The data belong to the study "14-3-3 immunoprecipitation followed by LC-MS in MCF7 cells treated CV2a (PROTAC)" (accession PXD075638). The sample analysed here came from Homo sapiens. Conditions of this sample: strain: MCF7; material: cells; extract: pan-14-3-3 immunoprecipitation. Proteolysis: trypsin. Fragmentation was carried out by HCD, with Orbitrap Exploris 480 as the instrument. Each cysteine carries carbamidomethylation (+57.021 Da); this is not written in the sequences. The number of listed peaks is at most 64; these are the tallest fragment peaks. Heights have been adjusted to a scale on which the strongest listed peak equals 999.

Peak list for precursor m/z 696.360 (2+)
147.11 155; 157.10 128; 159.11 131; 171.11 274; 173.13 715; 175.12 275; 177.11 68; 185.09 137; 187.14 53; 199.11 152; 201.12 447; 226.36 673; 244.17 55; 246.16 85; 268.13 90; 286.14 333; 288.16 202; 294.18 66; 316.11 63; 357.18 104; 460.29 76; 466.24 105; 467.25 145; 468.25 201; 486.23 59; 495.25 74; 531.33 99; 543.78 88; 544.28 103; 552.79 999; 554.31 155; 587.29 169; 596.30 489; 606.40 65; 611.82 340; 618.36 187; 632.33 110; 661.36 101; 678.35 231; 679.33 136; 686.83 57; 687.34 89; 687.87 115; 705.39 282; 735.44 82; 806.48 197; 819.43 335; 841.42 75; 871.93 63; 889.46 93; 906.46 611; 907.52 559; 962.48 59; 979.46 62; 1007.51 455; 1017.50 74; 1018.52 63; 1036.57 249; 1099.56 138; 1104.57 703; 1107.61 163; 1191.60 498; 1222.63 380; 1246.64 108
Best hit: SISPTSNSSATIAR - secure
Mods: none
Elemental formula: C56H98N18O23
Calculated monoisotopic mass: 1390.7052 Da
Backbone bonds with an ion: 11 of 13
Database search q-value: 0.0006
Neutral mass: 1390.705 Da
Peaks accounted for:
147.11 155 = n/a; 157.10 128 = internal SP-CO; 159.11 131 = n/a; 171.11 274 = internal PT-CO; 173.13 715 = a(2); 175.12 275 = y(1); 177.11 68 = n/a; 185.09 137 = internal SP; 187.14 53 = n/a; 199.11 152 = internal PT; 201.12 447 = b(2); 226.36 673 = n/a; 244.17 55 = n/a; 246.16 85 = y(2); 268.13 90 = internal SPT-H2O; 286.14 333 = internal SPT; 288.16 202 = b(3); 294.18 66 = n/a; 316.11 63 = n/a; 357.18 104 = n/a; 460.29 76 = y(4); 466.24 105 = n/a; 467.25 145 = n/a; 468.25 201 = b(5)-H2O; 486.23 59 = n/a; 495.25 74 = y(10)-H2O++; 531.33 99 = y(5); 543.78 88 = y(11)-H2O++; 544.28 103 = y(11)-NH3++; 552.79 999 = y(11)++; 554.31 155 = n/a; 587.29 169 = y(12)-H2O++; 596.30 489 = y(12)++; 606.40 65 = n/a; 611.82 340 = n/a; 618.36 187 = y(6); 632.33 110 = n/a; 661.36 101 = n/a; 678.35 231 = n/a; 679.33 136 = n/a; 686.83 57 = n/a; 687.34 89 = n/a; 687.87 115 = n/a; 705.39 282 = y(7); 735.44 82 = n/a; 806.48 197 = n/a; 819.43 335 = y(8); 841.42 75 = n/a; 871.93 63 = n/a; 889.46 93 = n/a; 906.46 611 = y(9); 907.52 559 = n/a; 962.48 59 = n/a; 979.46 62 = n/a; 1007.51 455 = y(10); 1017.50 74 = n/a; 1018.52 63 = n/a; 1036.57 249 = n/a; 1099.56 138 = n/a; 1104.57 703 = y(11); 1107.61 163 = n/a; 1191.60 498 = y(12); 1222.63 380 = n/a; 1246.64 108 = n/a